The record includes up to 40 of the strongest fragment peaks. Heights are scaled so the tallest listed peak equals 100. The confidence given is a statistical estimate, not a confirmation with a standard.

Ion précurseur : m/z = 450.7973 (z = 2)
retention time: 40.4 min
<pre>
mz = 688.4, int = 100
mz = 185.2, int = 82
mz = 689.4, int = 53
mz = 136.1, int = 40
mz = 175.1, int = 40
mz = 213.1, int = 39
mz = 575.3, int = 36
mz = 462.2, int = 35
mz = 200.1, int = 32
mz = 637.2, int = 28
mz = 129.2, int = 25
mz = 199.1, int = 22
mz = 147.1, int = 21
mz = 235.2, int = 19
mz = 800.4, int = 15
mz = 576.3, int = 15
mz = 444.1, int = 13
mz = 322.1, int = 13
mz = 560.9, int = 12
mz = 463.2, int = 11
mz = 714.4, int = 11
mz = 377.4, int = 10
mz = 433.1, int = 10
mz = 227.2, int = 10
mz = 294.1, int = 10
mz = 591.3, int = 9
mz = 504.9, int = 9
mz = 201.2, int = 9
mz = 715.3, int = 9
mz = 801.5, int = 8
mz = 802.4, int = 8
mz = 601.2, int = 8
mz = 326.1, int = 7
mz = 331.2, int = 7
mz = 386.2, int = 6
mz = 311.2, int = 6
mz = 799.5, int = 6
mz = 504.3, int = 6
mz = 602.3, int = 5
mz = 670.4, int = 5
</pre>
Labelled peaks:
175.1 y1 +R
462.2 y4 +STV
575.3 y5 +I
688.4 y6 +L
213.1 b2 +VI
444.1 y4-H2O
670.4 y6-H2O
185.2 a2
463.2 y4 iso1
576.3 y5 iso1
689.4 y6 iso1
Candidates:
1) VILISTVR	98%
Modifications: none
Elemental formula: C41H77N11O11
Calculated monoisotopic mass: 899.5804 Da
Mass error: -0.4 ppm
Bond coverage: 4 of 7
Order not shown by the fragments: V1-I2, S5-V7

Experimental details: The sample comes from Xenopus laevis. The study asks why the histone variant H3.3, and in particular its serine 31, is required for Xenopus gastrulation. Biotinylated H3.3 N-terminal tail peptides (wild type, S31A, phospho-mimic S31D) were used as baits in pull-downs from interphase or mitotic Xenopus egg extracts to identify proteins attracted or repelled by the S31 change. The sample: material: egg extract; extract: biotinylated H3.3 N-terminal tail peptide pull-down, streptavidin beads. The protein sample was treated with trypsin for digestion. The instrument in this experiment was Orbitrap Fusion; ions were fragmented by HCD. Fragment masses are of low resolution, good to about 0.5 m/z.